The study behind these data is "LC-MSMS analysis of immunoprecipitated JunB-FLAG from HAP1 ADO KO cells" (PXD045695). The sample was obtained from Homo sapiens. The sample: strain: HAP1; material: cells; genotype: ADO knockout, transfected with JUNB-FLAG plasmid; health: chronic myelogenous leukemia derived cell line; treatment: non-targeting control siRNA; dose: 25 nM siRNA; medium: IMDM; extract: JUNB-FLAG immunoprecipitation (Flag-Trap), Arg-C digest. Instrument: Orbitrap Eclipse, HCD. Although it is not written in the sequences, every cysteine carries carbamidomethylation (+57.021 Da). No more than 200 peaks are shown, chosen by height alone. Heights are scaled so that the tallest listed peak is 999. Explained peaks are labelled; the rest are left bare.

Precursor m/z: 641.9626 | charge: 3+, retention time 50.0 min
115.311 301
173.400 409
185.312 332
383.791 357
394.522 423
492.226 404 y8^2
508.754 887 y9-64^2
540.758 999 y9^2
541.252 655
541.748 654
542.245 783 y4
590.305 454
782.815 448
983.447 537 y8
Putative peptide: GPAPEFSASPPACLYM(ox)GR [60%]; another sequence or form [40%]